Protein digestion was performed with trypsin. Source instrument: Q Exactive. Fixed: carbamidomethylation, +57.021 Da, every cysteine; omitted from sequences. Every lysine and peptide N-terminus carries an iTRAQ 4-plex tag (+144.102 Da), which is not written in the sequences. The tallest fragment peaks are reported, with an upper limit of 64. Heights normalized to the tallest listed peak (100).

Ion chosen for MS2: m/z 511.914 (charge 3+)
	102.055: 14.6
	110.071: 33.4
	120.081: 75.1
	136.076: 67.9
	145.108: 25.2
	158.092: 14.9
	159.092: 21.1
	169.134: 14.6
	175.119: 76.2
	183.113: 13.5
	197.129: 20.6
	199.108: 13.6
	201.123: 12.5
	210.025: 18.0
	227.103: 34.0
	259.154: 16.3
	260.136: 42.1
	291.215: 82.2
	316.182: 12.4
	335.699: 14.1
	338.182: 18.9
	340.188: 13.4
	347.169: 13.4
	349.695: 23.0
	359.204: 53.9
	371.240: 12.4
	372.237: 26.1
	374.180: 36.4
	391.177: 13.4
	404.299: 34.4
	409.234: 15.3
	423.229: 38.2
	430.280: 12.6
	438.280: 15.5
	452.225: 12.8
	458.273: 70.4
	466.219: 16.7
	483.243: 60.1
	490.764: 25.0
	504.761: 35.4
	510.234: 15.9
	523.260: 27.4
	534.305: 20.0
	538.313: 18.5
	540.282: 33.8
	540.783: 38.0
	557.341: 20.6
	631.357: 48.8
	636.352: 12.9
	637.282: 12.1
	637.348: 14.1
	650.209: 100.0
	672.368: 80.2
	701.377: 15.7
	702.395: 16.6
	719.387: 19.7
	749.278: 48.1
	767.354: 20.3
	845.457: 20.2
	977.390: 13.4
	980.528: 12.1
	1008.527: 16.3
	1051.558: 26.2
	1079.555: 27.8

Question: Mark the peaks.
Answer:
  175.12 y1
  136.08 imm Y
  523.26 y4
  145.11 intact tag
  159.09 imm W
  767.35 b5
  510.23 b3
  158.09 y1-17
  347.17 b2
  636.35 y5
  452.23 y3

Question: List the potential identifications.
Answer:
1) SDYWAMLAYNR [almost certain]

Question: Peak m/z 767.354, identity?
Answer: You are looking at b5 at m/z 767.354, which corresponds to the first 5 residues (SDYWA), charge 1+.